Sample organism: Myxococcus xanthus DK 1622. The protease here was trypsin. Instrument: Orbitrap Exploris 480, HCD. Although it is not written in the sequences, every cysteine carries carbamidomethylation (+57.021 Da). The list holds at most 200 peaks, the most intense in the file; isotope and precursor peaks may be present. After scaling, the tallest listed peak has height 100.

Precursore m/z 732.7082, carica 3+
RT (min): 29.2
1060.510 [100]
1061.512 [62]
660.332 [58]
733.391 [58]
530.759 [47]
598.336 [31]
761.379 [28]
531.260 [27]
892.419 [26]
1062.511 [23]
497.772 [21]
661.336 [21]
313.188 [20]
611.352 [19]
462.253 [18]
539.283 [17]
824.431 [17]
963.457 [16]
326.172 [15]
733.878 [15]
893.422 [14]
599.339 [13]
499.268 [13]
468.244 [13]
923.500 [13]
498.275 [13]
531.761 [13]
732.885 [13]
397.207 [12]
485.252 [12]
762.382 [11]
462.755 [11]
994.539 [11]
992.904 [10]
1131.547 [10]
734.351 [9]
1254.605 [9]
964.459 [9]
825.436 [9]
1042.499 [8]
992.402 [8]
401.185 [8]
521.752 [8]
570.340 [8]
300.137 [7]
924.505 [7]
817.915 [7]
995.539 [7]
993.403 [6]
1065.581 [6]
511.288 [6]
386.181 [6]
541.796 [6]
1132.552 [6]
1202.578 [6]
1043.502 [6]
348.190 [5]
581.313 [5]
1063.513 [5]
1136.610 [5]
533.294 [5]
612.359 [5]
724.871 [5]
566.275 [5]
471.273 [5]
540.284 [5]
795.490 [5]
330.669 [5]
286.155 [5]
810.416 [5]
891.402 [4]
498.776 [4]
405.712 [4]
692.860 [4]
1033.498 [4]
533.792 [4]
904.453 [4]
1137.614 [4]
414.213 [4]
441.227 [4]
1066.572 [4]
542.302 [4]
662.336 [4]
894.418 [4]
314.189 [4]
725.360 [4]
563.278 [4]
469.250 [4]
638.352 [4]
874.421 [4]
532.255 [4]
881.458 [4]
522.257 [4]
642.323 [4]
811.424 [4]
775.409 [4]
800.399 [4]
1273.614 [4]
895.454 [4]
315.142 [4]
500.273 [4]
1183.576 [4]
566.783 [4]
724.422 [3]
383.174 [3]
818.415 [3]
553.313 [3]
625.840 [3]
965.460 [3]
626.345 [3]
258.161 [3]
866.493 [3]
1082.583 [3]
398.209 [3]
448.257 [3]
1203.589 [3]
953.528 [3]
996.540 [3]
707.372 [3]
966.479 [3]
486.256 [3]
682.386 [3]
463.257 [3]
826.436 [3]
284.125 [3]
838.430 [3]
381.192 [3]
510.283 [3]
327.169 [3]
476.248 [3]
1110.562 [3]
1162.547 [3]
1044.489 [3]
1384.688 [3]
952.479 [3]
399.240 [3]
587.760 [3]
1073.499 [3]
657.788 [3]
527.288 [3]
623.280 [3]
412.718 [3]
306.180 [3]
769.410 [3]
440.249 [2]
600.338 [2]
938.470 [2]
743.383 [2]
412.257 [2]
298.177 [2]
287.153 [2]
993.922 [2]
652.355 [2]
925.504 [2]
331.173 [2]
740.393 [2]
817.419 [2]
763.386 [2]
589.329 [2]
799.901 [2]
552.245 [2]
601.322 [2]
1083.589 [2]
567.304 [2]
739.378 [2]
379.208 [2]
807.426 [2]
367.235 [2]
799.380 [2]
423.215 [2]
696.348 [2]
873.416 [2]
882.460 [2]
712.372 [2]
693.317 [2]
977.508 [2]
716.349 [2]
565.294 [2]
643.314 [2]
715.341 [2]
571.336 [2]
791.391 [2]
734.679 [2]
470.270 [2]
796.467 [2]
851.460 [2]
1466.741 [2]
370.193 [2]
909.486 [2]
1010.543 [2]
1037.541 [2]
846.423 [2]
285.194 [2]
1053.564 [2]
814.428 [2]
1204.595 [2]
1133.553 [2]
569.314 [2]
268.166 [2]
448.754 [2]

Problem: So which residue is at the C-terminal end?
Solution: Lysine, symbol K.

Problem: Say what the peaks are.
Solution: 258.161 -> int WV-CO; 285.194 -> a3; 286.155 -> int WV; 300.137 -> int PAM; 313.188 -> b3; 314.189 -> b3 isotope; 326.172 -> int VPE; 330.669 -> y7++; 331.173 -> y7++ isotope; 348.190 -> y4; 381.192 -> y8++; 386.181 -> int AQW; 397.207 -> int PEVA; 398.209 -> int PEVA isotope; 401.185 -> int PAMT; 414.213 -> int QWV; 468.244 -> int PEVAA; 469.250 -> int PEVAA isotope; 471.273 -> a4; 476.248 -> y5; 485.252 -> int AQWV; 486.256 -> int AQWV isotope; 499.268 -> b4; 500.273 -> b4 isotope; 521.752 -> y11-H2O++; 522.257 -> y11-H2O++ isotope; 530.759 -> y11++; 531.260 -> y11++ isotope; 531.761 -> y11++ 2nd isotope; 539.283 -> int PEVAAA; 540.284 -> int PEVAAA isotope; 563.278 -> y6; 566.275 -> y12++; 570.340 -> a5; 581.313 -> b5-NH3; 598.336 -> b5; 599.339 -> b5 isotope; 600.338 -> b5 2nd isotope; 642.323 -> y7-H2O; 660.332 -> y7; 661.336 -> y7 isotope; 662.336 -> y7 2nd isotope; 761.379 -> y8; 762.382 -> y8 isotope; 763.386 -> y8 2nd isotope; 791.391 -> y17-NH3++; 799.901 -> y17++; 800.399 -> y17++ isotope; 824.431 -> b7; 825.436 -> b7 isotope; 826.436 -> b7 2nd isotope; 892.419 -> y9; 893.422 -> y9 isotope; 894.418 -> y9 2nd isotope; 923.500 -> b8; 924.505 -> b8 isotope; 925.504 -> b8 2nd isotope; 963.457 -> y10; 964.459 -> y10 isotope; 965.460 -> y10 2nd isotope; 977.508 -> b9-NH3; 994.539 -> b9; 995.539 -> b9 isotope; 996.540 -> b9 2nd isotope; 1033.498 -> y21-NH3++; 1042.499 -> y11-H2O; 1043.502 -> y11-H2O isotope; 1060.510 -> y11; 1061.512 -> y11 isotope; 1062.511 -> y11 2nd isotope; 1063.513 -> y11 3rd isotope; 1065.581 -> b10; 1131.547 -> y12; 1132.552 -> y12 isotope; 1133.553 -> y12 2nd isotope; 1136.610 -> b11; 1137.614 -> b11 isotope; 1202.578 -> y13; 1203.589 -> y13 isotope; 1204.595 -> y13 2nd isotope; 1273.614 -> y14

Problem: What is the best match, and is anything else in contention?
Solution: IAQWVPEVAAAPAMTPSQGGSK
Confidence: 99%

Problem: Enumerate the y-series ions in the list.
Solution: y4, y5, y6, y7, y8, y9, y10, y11, y12, y13, y14 and y17.

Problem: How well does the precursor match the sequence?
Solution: Expected m/z 732.7088; deviation -0.8 ppm.

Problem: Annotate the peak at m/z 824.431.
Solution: That's b7 at m/z 824.431, in other words the first 7 residues (IAQWVPE), charge 1+.

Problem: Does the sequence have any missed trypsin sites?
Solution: No site was missed.